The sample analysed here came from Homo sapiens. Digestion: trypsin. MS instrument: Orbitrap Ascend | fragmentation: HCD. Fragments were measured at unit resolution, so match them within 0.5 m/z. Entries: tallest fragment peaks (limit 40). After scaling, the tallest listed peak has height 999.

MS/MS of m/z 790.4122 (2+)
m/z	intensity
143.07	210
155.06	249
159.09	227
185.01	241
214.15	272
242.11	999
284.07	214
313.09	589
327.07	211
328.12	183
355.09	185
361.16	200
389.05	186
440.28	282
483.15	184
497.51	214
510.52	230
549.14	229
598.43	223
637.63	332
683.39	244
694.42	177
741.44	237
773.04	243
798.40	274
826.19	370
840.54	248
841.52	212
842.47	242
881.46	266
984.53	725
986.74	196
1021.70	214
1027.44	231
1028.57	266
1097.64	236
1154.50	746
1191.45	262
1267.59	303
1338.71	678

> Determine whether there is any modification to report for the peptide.
Yes; a heavy SILAC label on K14.

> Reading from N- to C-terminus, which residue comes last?
Lysine, K.

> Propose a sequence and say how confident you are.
{"IQALGLGEDWNVEK(+8.01)": "99%"}

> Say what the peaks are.
y1 (155.06); imm W (159.09); a2 (214.15); b2 (242.11); y2 (284.07); b3 (313.09); b5 (483.15); y5 (683.39); y6 (798.40); y8 (984.53); y9 (1097.64); y10 (1154.50); y11 (1267.59); y12 (1338.71)

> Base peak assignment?
At m/z 242.11 the ion is b2, which denotes the first 2 residues (IQ), charge 1+.